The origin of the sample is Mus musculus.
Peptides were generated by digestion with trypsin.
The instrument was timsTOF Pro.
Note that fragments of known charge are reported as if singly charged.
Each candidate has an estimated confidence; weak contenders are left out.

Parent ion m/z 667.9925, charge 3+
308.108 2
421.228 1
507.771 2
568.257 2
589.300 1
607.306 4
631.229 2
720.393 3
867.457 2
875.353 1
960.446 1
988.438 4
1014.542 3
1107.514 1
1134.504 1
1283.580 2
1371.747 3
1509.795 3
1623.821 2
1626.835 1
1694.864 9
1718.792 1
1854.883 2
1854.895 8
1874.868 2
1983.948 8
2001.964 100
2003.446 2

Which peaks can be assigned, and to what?
308.108 -> b2; 421.228 -> y3; 507.771 -> y7^2+; 568.257 -> b9^2+; 589.300 -> y4-18; 607.306 -> y4; 631.229 -> b5; 720.393 -> y5; 867.457 -> y6; 875.353 -> b7; 960.446 -> a8; 988.438 -> b8; 1014.542 -> y7; 1371.747 -> y10; 1623.821 -> y12; 1694.864 -> y13; 1718.792 -> b13; 1854.895 -> y14; 2001.964 -> precursor

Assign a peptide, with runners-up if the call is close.
FC[Carbamidomethyl]ADHPFLFFIWHHK - 99%

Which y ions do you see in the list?
y3, y4, y5, y6, y7, y10, y12, y13 and y14.

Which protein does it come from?
Serpin B8 (Serpinb8, O08800), residues 347 to 361.

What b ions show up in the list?
b2, b5, b7, b8, b9 and b13.

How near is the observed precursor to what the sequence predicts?
Calc. m/z 667.9909, error +2.4 ppm.